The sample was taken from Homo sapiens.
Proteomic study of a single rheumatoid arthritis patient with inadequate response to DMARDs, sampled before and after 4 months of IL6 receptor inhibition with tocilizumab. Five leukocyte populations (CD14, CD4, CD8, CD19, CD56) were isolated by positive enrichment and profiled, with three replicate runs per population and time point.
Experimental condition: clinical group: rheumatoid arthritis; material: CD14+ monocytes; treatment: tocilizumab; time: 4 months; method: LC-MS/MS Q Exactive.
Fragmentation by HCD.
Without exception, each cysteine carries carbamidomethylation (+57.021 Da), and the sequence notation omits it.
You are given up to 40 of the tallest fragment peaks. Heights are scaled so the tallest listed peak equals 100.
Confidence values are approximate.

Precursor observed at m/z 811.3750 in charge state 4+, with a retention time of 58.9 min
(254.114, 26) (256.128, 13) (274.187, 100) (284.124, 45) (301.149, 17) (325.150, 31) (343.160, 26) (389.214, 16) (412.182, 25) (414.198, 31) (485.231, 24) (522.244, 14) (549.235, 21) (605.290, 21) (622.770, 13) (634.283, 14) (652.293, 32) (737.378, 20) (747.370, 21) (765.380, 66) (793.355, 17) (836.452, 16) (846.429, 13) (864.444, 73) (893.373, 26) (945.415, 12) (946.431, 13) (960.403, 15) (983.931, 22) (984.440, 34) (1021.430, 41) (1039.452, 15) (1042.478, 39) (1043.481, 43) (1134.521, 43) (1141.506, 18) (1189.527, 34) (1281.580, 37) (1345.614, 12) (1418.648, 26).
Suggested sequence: KYDGSTIVPGEQGAEYQHFIQQCTDDVR as its M+1 isotope (prob. 90%)
Elemental formula: C139H209N39O49S
Matched intensity: 69%
Backbone bonds with an ion: 12 of 27
From protein: Coactosin-like protein (COTL1, Q14019)
Organism: Homo sapiens
Residues whose order the peaks leave open: K1-T6, P9-Q12, G13-Q17, Q22-C23, T24-D25, V27-R28
Annotated peaks:
(254.114, 26)(unassigned) (256.128, 13)(unassigned) (274.187, 100)(y2) (284.124, 45)(internal PGE) (301.149, 17)(unassigned) (325.150, 31)(unassigned) (343.160, 26)(unassigned) (389.214, 16)(y3) (412.182, 25)(internal PGEQ) (414.198, 31)(unassigned) (485.231, 24)(unassigned) (522.244, 14)(unassigned) (549.235, 21)(unassigned) (605.290, 21)(y5) (622.770, 13)(unassigned) (634.283, 14)(b6-H2O) (652.293, 32)(b6) (737.378, 20)(a7) (747.370, 21)(b7-H2O) (765.380, 66)(b7) (793.355, 17)(y20+++) (836.452, 16)(a8) (846.429, 13)(b8-H2O) (864.444, 73)(b8) (893.373, 26)(y7) (945.415, 12)(unassigned) (946.431, 13)(y15-H2O++) (960.403, 15)(unassigned) (983.931, 22)(y16++) (984.440, 34)(y16++ isotope) (1021.430, 41)(y8) (1039.452, 15)(y17-NH3++) (1042.478, 39)(unassigned) (1043.481, 43)(unassigned) (1134.521, 43)(y9) (1141.506, 18)(unassigned) (1189.527, 34)(y20++) (1281.580, 37)(y10) (1345.614, 12)(unassigned) (1418.648, 26)(y11).